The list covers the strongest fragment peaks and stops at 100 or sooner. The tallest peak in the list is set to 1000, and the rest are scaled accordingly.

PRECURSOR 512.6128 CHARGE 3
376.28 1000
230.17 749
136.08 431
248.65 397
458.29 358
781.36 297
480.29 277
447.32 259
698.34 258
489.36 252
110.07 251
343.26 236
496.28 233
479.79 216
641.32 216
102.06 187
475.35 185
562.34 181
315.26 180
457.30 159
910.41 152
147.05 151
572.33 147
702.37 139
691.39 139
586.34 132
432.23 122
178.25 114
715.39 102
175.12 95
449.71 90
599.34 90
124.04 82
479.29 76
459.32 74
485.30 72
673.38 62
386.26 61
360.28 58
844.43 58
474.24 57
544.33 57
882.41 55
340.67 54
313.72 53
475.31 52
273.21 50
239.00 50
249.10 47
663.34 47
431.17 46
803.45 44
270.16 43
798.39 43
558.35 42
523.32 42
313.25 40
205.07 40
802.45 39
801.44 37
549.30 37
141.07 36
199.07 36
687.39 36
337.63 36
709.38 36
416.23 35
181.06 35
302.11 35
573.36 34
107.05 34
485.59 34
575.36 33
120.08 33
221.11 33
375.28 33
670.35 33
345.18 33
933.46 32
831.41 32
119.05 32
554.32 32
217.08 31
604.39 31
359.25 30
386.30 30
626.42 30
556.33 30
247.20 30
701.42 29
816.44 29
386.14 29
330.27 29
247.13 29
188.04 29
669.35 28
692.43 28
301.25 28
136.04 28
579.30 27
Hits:
1) [+229.1629]-SDFSDEHLK[+229.1629] (prob. 99%)
Calculated monoisotopic mass: 1534.8033 Da | Precursor error: +8.6 ppm | Matched intensity: 31% | Protein: Putative PAS/PAC sensor protein (Dhaf_4433, B8FVN6) | Protein positions: 161-169 | Species: Desulfitobacterium hafniense | Observed mass: 1534.817 Da
What each peak is: 102.06 is E immonium, 110.07 is H immonium, 120.08 is F immonium, 230.17 is tag ion, 313.72 is y3++, 359.25 is y1-NH3, 376.28 is y1, 432.23 is b2, 489.36 is y2, 579.30 is b3, 626.42 is y3, 781.36 is b5, 882.41 is a6, 910.41 is b6

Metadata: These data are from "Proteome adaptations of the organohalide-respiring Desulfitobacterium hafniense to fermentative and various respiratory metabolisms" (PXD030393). The sample material stems from Desulfitobacterium hafniense DCB-2. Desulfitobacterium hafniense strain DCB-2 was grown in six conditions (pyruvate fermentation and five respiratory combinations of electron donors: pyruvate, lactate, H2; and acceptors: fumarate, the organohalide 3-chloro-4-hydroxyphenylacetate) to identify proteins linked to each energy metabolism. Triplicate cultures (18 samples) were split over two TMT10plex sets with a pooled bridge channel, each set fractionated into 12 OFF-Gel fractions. The sample: strain: DCB-2; material: cells; extract: OFF-Gel peptide fraction; fraction: 01. Protease used: trypsin. Data were collected with HCD fragmentation on Orbitrap Fusion Lumos.